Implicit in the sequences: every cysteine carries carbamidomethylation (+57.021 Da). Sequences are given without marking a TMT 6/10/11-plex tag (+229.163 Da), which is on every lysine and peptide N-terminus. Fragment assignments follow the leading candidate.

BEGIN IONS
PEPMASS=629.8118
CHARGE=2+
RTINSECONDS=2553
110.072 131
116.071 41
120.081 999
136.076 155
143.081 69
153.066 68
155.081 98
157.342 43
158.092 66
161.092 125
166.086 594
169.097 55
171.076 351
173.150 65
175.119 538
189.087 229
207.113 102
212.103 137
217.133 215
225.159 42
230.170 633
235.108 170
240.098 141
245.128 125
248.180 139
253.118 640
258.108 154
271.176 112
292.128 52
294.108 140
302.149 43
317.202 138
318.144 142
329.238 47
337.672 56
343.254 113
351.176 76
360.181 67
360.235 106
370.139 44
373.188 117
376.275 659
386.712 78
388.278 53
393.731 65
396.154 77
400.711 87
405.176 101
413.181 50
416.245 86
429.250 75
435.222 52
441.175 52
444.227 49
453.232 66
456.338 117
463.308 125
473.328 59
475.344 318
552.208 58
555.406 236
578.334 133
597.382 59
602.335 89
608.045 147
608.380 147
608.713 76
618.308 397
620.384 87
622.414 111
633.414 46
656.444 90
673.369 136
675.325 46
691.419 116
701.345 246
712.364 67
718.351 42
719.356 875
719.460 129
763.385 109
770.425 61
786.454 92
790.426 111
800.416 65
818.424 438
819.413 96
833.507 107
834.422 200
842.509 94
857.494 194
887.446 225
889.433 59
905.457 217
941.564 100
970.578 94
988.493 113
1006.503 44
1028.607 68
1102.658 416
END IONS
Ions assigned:
| m/z | ion |
|---|---|
| 120.081 | F immonium |
| 166.086 | y1 |
| 230.170 | tag ion |
| 235.108 | y2-H2O |
| 253.118 | y2 |
| 416.245 | b1 |
| 618.308 | b3 |
| 701.345 | b4-H2O |
| 719.356 | b4 |
| 790.426 | a5 |
| 800.416 | b5-H2O |
| 818.424 | b5 |
| 887.446 | b6-H2O |
| 905.457 | b6 |
| 988.493 | b7-H2O |
| 1006.503 | b7 |
Matches:
- WSDTVSTSF: firm
Monoisotopic mass: 1257.6080 Da; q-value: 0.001; Termini: one end was not made by the enzyme

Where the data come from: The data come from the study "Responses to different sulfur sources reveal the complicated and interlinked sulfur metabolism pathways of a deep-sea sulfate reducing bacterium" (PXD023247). Organism(s): Oceanidesulfovibrio marinus. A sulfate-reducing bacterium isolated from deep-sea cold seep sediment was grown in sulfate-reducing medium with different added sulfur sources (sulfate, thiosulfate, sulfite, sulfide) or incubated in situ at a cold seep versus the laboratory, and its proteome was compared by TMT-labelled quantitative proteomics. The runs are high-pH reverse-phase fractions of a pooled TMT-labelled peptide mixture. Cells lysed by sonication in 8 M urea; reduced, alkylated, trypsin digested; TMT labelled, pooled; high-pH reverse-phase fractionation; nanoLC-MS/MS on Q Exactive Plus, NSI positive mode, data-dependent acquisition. Sample conditions: run type: fraction series; strain: CS1; material: cells. Digested with trypsin. The fragmentation method was HCD, and the measurements were made on Q Exactive Plus.